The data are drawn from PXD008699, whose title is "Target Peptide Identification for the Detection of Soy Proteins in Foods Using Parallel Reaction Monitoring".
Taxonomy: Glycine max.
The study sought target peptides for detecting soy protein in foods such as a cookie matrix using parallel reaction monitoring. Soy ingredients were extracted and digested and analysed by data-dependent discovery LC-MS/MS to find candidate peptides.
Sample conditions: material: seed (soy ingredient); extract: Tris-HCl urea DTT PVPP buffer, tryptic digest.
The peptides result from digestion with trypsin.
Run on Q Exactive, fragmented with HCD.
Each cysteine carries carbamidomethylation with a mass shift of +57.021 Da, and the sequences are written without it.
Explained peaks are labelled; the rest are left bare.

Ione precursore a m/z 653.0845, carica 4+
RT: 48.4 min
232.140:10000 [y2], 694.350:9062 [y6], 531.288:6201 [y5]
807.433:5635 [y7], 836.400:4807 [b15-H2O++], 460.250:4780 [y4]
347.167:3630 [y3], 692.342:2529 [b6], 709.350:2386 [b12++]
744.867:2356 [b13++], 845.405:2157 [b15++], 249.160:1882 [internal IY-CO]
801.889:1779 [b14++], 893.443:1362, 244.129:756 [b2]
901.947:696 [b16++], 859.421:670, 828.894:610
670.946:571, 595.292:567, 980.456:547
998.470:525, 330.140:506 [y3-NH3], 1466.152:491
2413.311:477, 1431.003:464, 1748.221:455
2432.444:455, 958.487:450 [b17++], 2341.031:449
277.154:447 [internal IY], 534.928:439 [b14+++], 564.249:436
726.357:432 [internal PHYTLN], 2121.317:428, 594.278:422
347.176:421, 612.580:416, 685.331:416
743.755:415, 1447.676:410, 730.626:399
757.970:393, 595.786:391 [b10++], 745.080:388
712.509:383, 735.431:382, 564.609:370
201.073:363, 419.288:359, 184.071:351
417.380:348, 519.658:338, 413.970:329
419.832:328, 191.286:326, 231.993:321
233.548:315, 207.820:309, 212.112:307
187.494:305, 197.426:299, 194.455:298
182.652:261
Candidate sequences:
- KN[Deamidated]AMFVPHYTLNANSIIYALN[Deamidated]GR [0.98]
PTMs: deamidation on N2 and deamidation on N21
Elemental formula: C118H181N31O34S
Precursor mass error: -0.7 ppm
Bonds covered: 13 of 22
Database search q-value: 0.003
From protein: Glycinin G2 (GY2, P04405)
Species: Glycine max
Observed mass: 2608.309 Da